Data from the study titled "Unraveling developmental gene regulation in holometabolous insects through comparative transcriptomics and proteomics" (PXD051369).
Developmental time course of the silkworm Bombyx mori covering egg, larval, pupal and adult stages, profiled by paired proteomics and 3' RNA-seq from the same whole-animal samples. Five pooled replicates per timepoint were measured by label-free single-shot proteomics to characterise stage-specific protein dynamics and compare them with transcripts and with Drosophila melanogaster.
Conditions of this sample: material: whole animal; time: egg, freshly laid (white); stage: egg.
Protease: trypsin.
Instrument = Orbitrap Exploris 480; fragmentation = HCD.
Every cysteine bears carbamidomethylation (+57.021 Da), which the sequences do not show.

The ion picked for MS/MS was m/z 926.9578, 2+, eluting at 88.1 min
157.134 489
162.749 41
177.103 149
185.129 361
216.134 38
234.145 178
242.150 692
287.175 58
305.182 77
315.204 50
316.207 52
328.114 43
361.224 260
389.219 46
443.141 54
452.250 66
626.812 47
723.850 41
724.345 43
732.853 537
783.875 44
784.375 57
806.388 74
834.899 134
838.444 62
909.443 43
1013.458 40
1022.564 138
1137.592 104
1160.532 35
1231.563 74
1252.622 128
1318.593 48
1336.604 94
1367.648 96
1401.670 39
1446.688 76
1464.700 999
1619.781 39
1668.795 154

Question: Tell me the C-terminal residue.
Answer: Lysine (K).

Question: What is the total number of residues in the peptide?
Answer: Its length is 17 residues.

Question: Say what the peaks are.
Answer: 234.145 -> y2; 305.182 -> y3; 452.250 -> y4; 838.444 -> y7; 1022.564 -> y9; 1137.592 -> y10; 1252.622 -> y11; 626.812 -> y11^2; 1367.648 -> y12; 1464.700 -> y13; 732.853 -> y13^2; 806.388 -> y14^2; 1668.795 -> y15; 834.899 -> y15^2; 185.129 -> b2; 242.150 -> b3; 389.219 -> b4; 1401.670 -> b13; 1619.781 -> b15; 216.134 -> y2-H2O; 287.175 -> y3-H2O; 1446.688 -> y13-H2O; 723.850 -> y13-H2O^2; 724.345 -> y13-NH3^2; 157.134 -> a2; 361.224 -> a4; 328.114 -> int PDD; 443.141 -> int PDDD

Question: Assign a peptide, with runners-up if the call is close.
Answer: AIGFPDDDAIRTEFASK (99%)

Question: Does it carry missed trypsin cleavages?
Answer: missed=1; after R11.

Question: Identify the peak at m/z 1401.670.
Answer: m/z 1401.670 is assigned as b13, that is, the first 13 residues (AIGFPDDDAIRTE), charge 1+.

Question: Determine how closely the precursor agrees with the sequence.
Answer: We calculate m/z 926.9574, so the error is +0.4 ppm.